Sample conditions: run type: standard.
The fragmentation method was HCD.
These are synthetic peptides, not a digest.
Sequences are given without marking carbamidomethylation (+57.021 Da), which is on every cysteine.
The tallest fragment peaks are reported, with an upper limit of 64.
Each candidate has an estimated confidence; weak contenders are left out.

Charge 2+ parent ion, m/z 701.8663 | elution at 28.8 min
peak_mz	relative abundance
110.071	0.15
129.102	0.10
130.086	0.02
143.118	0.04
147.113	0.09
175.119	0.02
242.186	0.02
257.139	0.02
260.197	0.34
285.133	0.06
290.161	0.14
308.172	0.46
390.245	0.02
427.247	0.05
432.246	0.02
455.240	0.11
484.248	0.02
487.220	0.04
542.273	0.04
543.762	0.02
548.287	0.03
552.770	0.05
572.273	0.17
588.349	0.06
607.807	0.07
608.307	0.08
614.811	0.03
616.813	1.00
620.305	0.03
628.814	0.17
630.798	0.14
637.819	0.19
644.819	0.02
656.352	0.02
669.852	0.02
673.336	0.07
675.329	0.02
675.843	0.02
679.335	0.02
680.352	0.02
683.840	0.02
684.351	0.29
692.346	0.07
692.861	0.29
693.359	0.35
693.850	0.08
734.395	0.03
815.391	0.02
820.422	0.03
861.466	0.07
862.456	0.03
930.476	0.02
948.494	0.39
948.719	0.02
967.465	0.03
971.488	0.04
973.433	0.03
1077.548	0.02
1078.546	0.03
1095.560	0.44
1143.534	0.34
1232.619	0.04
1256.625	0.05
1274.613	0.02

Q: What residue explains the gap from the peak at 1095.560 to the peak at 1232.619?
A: With a residue mass of 137.059, histidine (H) matches the gap of 137.059.

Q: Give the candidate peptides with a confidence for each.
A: GIHFSCIRGDLK 99%

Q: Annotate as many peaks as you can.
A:
147.11: y1 +K
260.20: y2 +L
432.25: y4 +GD
588.35: y5 +R
861.47: y7 +CI
948.49: y8 +S
1095.56: y9 +F
548.29: y9++
1232.62: y10 +H
616.81: y10++
308.17: b3 +GIH
455.24: b4 +F
542.27: b5 +S
815.39: b7 +CI
971.49: b8 +R
1143.53: b10 +GD
572.27: b10++
1256.63: b11 +L
628.81: b11++
129.10: y1-H2O
130.09: y1-NH3
242.19: y2-H2O
930.48: y8-H2O
1077.55: y9-H2O
607.81: y10-H2O++
608.31: y10-NH3++
290.16: b3-H2O
620.31: b11-NH3++
143.12: a2
427.25: a4
692.86: p-H2O++
693.36: p-NH3++
257.14: int(HF-CO)
285.13: int(HF)
110.07: imm H
1078.55: y9-H2O M+1

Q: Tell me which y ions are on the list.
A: y1, y2, y4, y5, y7, y8, y9 and y10.

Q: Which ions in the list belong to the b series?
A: b3, b4, b5, b7, b8, b10 and b11.

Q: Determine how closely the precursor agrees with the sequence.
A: The calculated value is m/z 701.8666, and the resulting error is -0.5 ppm.